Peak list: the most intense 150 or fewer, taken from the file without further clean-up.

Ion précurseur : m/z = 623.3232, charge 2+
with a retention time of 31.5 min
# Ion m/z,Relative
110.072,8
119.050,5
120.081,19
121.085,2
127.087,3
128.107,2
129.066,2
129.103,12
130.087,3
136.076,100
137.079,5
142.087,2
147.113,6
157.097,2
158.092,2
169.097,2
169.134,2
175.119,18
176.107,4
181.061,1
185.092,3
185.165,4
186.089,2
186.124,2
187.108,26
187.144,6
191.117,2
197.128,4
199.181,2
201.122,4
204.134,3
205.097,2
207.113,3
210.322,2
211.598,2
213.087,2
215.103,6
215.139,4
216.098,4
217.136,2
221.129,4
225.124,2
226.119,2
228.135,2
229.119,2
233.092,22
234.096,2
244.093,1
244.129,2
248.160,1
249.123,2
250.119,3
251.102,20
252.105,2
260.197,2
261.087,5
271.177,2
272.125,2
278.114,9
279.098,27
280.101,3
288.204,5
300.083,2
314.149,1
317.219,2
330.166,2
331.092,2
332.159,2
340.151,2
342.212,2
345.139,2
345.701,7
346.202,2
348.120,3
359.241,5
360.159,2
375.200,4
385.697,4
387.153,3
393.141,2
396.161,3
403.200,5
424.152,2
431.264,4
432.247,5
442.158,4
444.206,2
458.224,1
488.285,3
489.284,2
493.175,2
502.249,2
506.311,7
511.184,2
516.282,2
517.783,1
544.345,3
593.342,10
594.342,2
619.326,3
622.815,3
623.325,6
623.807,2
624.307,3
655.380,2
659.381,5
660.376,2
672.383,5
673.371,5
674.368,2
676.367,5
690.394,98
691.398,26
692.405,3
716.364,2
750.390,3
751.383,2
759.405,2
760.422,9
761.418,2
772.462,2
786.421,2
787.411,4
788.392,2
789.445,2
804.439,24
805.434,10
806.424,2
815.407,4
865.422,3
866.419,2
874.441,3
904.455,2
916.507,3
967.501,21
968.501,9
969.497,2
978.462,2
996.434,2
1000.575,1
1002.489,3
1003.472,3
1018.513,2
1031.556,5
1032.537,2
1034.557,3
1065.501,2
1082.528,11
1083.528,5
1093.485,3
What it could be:
1. DVDGVTDINLGK (prob. 90%)
Modifications: none | Monoisotopic mass: 1244.6248 Da | Matched intensity: 12% | Backbone bonds with an ion: 10 of 11 | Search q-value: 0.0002 | Protein match: Monofunctional C1-tetrahydrofolate synthase, mitochondrial (MTHFD1L, Q6UB35) | Residues whose order the peaks leave open: D1-V2
Peak identities: y1-H2O = 129.103; y1-NH3 = 130.087; y1 = 147.113; y2-H2O = 186.124; a2 = 187.108; y2 = 204.134; b2 = 215.103; y3 = 317.219; b4 = 387.153; y4 = 431.264; y10(2+) = 516.282; y5 = 544.345; prec(2+) = 623.325; y6 = 659.381; y7 = 760.422; y9 = 916.507; y10 = 1031.556

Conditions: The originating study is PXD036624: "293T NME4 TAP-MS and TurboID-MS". This one is from Homo sapiens. Sample conditions: strain: HEK293T; material: cells; treatment: bait: NME4. Digestion of the proteins employed trypsin. Recorded with HCD fragmentation (instrument: Q Exactive HF).